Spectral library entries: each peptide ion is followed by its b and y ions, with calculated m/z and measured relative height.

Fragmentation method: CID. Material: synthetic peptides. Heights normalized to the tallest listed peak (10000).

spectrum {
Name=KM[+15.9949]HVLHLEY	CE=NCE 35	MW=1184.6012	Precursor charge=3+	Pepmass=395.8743
       m/z intensidad asignación
================================
   182.081       4001         y1
   207.102         94     b3(2+)
   256.636        164     b4(2+)
   276.138         38         b2
   281.137         28     y4(2+)
   313.178        122     b5(2+)
   381.708       1953     b6(2+)
   387.213       1370     y6(2+)
   413.197        377         b3
   424.208        658         y3
   438.250       1595     b7(2+)
   502.771      10000     b8(2+)
   512.265        765         b4
   529.260        316     y8(2+)
   561.267         34         y4
   625.349         87         b5
   674.351        185         y5
   762.408         35         b6
   773.419         65         y6
   875.492         18         b7
}

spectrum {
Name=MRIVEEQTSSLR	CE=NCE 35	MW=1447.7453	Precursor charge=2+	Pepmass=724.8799
       m/z intensidad asignación
================================
   288.149       2510         b2
   288.203       2510         y2
   346.190         36     y6(2+)
   375.235        621         y3
   379.697         98     b6(2+)
   401.233        640         b3
   443.726        380     b7(2+)
   462.267       1693         y4
   475.233         36     y8(2+)
   494.250        452     b8(2+)
   500.301       1688         b4
   537.766         58     b9(2+)
   563.315       2395         y5
   581.282        169    b10(2+)
   581.309        169    y10(2+)
   629.344       7104         b5
   637.824        171    b11(2+)
   659.360       1038    y11(2+)
   691.373       6665         y6
   758.387       4961         b6
   820.416       9590         y7
   886.445       2008         b7
   949.458       5835         y8
   987.493       1412         b8
  1048.527       5107         y9
  1074.525       1886         b9
  1161.557      10000        b10
  1161.611      10000        y10
  1274.641       3342        b11
  1317.712        201        y11
}

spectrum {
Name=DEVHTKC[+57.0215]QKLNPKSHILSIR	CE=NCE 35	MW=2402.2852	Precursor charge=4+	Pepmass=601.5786
       m/z intensidad asignación
================================
   175.119        307         y1
   188.121         10     y3(2+)
   237.454        570     b6(3+)
   241.106         59     b4(2+)
   244.663        172     y4(2+)
   245.077       2219         b2
   288.203        285         y2
   290.797         38     b7(3+)
   301.205        222     y5(2+)
   318.535         30     y8(3+)
   333.484         86     b8(3+)
   344.145        315         b3
   350.885         88     y9(3+)
   369.735       1558     y6(2+)
   375.235       1964         y3
   376.182        419     b9(3+)
   413.251       2081     y7(2+)
   413.877        854    b10(3+)
   426.594        355    y11(3+)
   435.692        213     b7(2+)
   469.293        566    y12(3+)
   477.298        642     y8(2+)
   481.204       1682         b4
   484.242        373    b12(3+)
   488.319      10000         y4
   511.979       4102    y13(3+)
   525.825       4495     y9(2+)
   526.940       2354    b13(3+)
   563.769       3994     b9(2+)
   565.323       2974    y14(3+)
   582.252       1963         b5
   582.846       3506    y10(2+)
   601.403         40         y5
   620.311       1464    b10(2+)
   639.332       5815    b16(3+)
   639.388       5815    y11(2+)
   641.703       7852    y16(3+)
   677.026       3196    b17(3+)
   677.333       3196    b11(2+)
   703.436       2200    y12(2+)
   706.037        844    b18(3+)
   710.347        793         b6
   720.413       4106    y18(3+)
   725.859        584    b12(2+)
   738.462       2367         y6
   743.732        481    b19(3+)
   763.427        348    y19(3+)
   767.465       1030    y13(2+)
   789.906       3347    b13(2+)
   825.494       3782         y7
   833.422        571    b14(2+)
   847.480       1469    y14(2+)
   870.377        225         b7
   901.952       1047    b15(2+)
   911.528        656    y15(2+)
   953.589        338         y8
   958.494        218    b16(2+)
   962.051        621    y16(2+)
   998.436        425         b8
  1030.581          9    y17(2+)
  1050.642        446         y9
  1058.552         82    b18(2+)
  1115.094         12    b19(2+)
  1126.531         95         b9
  1144.636          8    y19(2+)
  1164.685         86        y10
  1239.615         68        b10
  1277.769         35        y11
  1353.658        170        b11
  1450.711          9        b12
}

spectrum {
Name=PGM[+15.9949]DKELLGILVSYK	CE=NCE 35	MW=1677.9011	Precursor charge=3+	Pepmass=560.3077
       m/z intensidad asignación
================================
   199.108        327     y3(2+)
   248.642         18     y4(2+)
   273.123         71     b5(2+)
   302.117        389         b3
   305.184        182     y5(2+)
   310.176        420         y2
   337.644        479     b6(2+)
   361.726        182     y6(2+)
   390.237        185     y7(2+)
   394.186       1715     b7(2+)
   397.208       1703         y3
   417.144       1246         b4
   446.779        430     y8(2+)
   450.728       3887     b8(2+)
   479.239       1487     b9(2+)
   496.277       3655         y4
   535.781       2905    b10(2+)
   545.239        892         b5
   592.323       1460    b11(2+)
   609.361       5522         y5
   631.890        317    y11(2+)
   641.857        355    b12(2+)
   674.281        596         b6
   685.373        335    b13(2+)
   689.403        429    y12(2+)
   722.445       1740         y6
   762.921        463    y13(2+)
   766.905        103    b14(2+)
   779.466      10000         y7
   787.365       1671         b7
   791.431       1731    y14(2+)
   892.550       1580         y8
   900.450        644         b8
   957.471        837         b9
  1005.634        267         y9
  1070.555        381        b10
  1134.677         41        y10
  1183.639         17        b11
  1262.772          4        y11
}

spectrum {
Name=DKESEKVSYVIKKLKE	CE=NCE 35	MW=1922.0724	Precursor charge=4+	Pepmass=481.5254
       m/z intensidad asignación
================================
   148.060       1224         y1
   173.116         96     y4(3+)
   187.090        573     b3(2+)
   195.123        217     y3(2+)
   244.129        573         b2
   259.171        486     y4(2+)
   276.155        626         y2
   286.532        181     y7(3+)
   295.127        157     b5(2+)
   301.819        124     b8(3+)
   323.218        499     y5(2+)
   356.173        695     b9(3+)
   359.174        256     b6(2+)
   369.897        464     y9(3+)
   373.172        765         b3
   379.760        928     y6(2+)
   389.196        953    b10(3+)
   389.239        953         y3
   402.920       1080    y10(3+)
   408.709        750     b7(2+)
   426.891        547    b11(3+)
   452.225        267     b8(2+)
   460.204       1097         b4
   469.589       2103    b12(3+)
   488.633        177    y12(3+)
   510.826        976     y8(2+)
   512.287       1870    b13(3+)
   517.334       4329         y4
   517.643       4329    y13(3+)
   533.756        848     b9(2+)
   549.982        812    b14(3+)
   554.342       4248     y9(2+)
   560.657       6021    y14(3+)
   583.290       2024    b10(2+)
   589.246       1613         b5
   592.680      10000    b15(3+)
   603.876       3958    y10(2+)
   639.832        825    b11(2+)
   645.429       1859         y5
   667.924        491    y11(2+)
   703.880        498    b12(2+)
   717.341        916         b6
   732.445        145    y12(2+)
   758.513       1207         y6
   767.927        462    b13(2+)
   816.410        493         b7
   824.469        199    b14(2+)
   840.483         79    y14(2+)
   857.582        202         y7
   888.517         42    b15(2+)
   903.442         49         b8
   904.530         79    y15(2+)
  1020.645         25         y8
  1066.505         74         b9
  1107.677         21         y9
  1165.573        108        b10
  1206.746          4        y10
  1278.658         45        b11
}

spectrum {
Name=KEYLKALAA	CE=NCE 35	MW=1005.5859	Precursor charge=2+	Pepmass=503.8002
       m/z intensidad asignación
================================
   161.092       1343         y2
   258.145       1361         b2
   274.176        472         y3
   331.697         85     b5(2+)
   345.213        544         y4
   367.216        514     b6(2+)
   375.231         68     y7(2+)
   421.208       1434         b3
   423.758       3948     b7(2+)
   439.753         30     y8(2+)
   459.276       5176     b8(2+)
   473.308       2419         y5
   534.292       5156         b4
   586.392       1949         y6
   662.387       2842         b5
   733.424       3057         b6
   749.456       7842         y7
   846.508       2888         b7
   878.498      10000         y8
   917.545        159         b8
}

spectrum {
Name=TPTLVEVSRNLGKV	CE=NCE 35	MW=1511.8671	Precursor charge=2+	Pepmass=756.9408
       m/z intensidad asignación
================================
   246.181        737         y2
   300.155        531         b3
   303.203       1527         y3
   387.235         56     y7(2+)
   413.239       2240         b4
   416.287        511         y4
   492.280        343     b9(2+)
   501.291        222     y9(2+)
   512.308       2344         b5
   530.330        981         y5
   549.301       1705    b10(2+)
   550.825        852    y10(2+)
   605.843       1392    b11(2+)
   607.367       1396    y11(2+)
   634.354       1190    b12(2+)
   641.350       2808         b6
   657.891       3694    y12(2+)
   686.431       2732         y6
   698.401       9443    b13(2+)
   706.417       2800    y13(2+)
   740.419       1593         b7
   773.463       5757         y7
   827.451        235         b8
   872.531       5005         y8
   983.552       6992         b9
  1001.574      10000         y9
  1097.595       2362        b10
  1100.642       6733        y10
  1210.679       7729        b11
  1213.726       1445        y11
  1267.700       6646        b12
  1314.774       1013        y12
  1395.795         69        b13
  1411.827         17        y13
}

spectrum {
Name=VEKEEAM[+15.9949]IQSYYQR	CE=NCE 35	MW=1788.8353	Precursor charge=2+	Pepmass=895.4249
       m/z intensidad asignación
================================
   303.178        367         y2
   357.213        372         b3
   466.241       2174         y3
   479.243         17     y7(2+)
   486.256       1591         b4
   581.276         27    b10(2+)
   588.279         66     y9(2+)
   615.298       1251         b5
   629.304       2214         y4
   652.801         87    y10(2+)
   686.336       1377         b6
   716.336       6084         y5
   717.322       1387    y11(2+)
   744.340         60    b12(2+)
   781.369      10000    y12(2+)
   808.369         96    b13(2+)
   833.371       1392         b7
   844.395       6689         y6
   845.891       2852    y13(2+)
   946.455       2205         b8
   957.479       4707         y7
  1074.514       2233         b9
  1104.514       2847         y8
  1161.546        688        b10
  1175.551       4429         y9
  1304.594       4153        y10
  1324.609       1394        b11
  1433.637       2690        y11
  1487.672        690        b12
  1561.732        352        y12
  1615.731        739        b13
}

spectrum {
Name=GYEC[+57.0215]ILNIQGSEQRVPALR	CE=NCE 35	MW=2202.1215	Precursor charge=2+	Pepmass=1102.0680
       m/z intensidad asignación
================================
   350.135        174         b3
   359.240        189         y3
   456.293       4788         y4
   510.165        388         b4
   528.301        113     y9(2+)
   555.361       2095         y5
   620.841        222    y11(2+)
   623.249        677         b5
   677.383       1038    y12(2+)
   711.462        232         y6
   734.405        958    y13(2+)
   736.333        509         b6
   790.947        901    y14(2+)
   839.521       4236         y7
   847.489        991    y15(2+)
   850.376        465         b7
   874.425        184    b15(2+)
   922.952         80    b16(2+)
   927.504      10000    y16(2+)
   958.470        214    b17(2+)
   963.460       1558         b8
   968.564        398         y8
   992.026        797    y17(2+)
  1015.012        159    b18(2+)
  1055.596        495         y9
  1073.557        570    y18(2+)
  1091.519        121         b9
  1112.617        379        y10
  1148.541        124        b10
  1235.573        182        b11
  1240.676        663        y11
  1353.760        485        y12
  1364.615        435        b12
  1467.803        384        y13
  1492.674         47        b13
  1580.887        231        y14
  1648.775       1932        b14
  1747.843       2371        b15
  1854.001         11        y16
  1915.933        308        b17
  1983.044         33        y17
}

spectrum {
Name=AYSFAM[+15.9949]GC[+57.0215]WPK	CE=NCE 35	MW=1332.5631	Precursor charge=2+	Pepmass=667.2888
       m/z intensidad asignación
================================
   235.108       1897         b2
   244.166       4763         y2
   322.140       1355         b3
   324.152         51     y5(2+)
   430.245       4543         y3
   433.188        916     y7(2+)
   469.208        564         b4
   506.723       5444     y8(2+)
   540.245       1036         b5
   550.239       9756     y9(2+)
   590.276       1110         y4
   631.770       1145    y10(2+)
   647.297       5195         y5
   687.281        991         b6
   744.302        704         b7
   794.332       5479         y6
   865.370       7427         y7
   904.333       3459         b8
  1012.438       3997         y8
  1090.412      10000         b9
  1099.470       7954         y9
  1187.465       1273        b10
}